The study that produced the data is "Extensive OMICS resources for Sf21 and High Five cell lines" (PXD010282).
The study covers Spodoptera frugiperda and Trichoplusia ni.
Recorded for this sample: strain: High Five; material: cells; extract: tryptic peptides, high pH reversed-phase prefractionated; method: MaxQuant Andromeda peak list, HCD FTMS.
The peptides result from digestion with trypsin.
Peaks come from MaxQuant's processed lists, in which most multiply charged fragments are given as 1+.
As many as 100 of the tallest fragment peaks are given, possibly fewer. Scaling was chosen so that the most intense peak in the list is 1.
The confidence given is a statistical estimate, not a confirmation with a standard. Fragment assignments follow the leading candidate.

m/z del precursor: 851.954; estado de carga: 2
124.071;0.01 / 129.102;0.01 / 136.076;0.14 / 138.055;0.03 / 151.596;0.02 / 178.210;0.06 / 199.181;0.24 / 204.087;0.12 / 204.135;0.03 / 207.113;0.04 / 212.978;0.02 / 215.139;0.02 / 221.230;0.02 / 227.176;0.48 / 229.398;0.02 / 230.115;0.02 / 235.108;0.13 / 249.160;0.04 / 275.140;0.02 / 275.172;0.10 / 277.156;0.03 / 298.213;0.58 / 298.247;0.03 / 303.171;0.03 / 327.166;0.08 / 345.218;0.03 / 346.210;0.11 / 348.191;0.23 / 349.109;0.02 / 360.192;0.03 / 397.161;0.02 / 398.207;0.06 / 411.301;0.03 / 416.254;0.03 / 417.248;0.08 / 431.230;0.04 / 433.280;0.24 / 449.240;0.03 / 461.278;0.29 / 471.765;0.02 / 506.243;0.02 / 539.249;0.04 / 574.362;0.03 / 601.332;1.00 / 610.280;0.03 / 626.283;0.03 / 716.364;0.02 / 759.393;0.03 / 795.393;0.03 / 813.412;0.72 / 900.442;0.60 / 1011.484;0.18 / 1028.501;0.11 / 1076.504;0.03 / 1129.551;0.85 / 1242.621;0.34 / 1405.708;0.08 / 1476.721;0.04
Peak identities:
* 129.102 = y1-18
* 136.076 = imm. Y
* 199.181 = a2
* 204.135 = y2
* 207.113 = AY-28 internal
* 215.139 = IT internal
* 227.176 = b2
* 230.115 = TQ internal
* 235.108 = AY internal
* 249.160 = YI-28 internal
* 275.172 = y3
* 277.156 = YI internal
* 298.213 = b3
* 327.166 = PSAA internal
* 346.210 = y4
* 348.191 = LAY internal
* 398.207 = y9-18(2+)
* 417.248 = y5
* 433.280 = a4
* 449.240 = AYIT internal
* 461.278 = b4
* 506.243 = y11-17(2+)
* 539.249 = PDPSAA internal
* 574.362 = b5
* 601.332 = y7
* 716.364 = y8
* 795.393 = y9-18
* 813.412 = y9
* 900.442 = y10
* 1011.484 = y11-17
* 1028.501 = y11
* 1129.551 = y12
* 1242.621 = y13
* 1405.708 = y14
* 1476.721 = y15
Candidate: ILAYITQSPDPSAAAGK
ID confidence: confident
Modified residues: none | Formula: C76H123N19O25 | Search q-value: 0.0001 | Protein match: Protein-lysine N-trimethyltransferase SMYD5 (LOC113505835, A0A7E5WW07) | Residues: 152-168 | Taxon: Trichoplusia ni | Observed mass: 1701.893 Da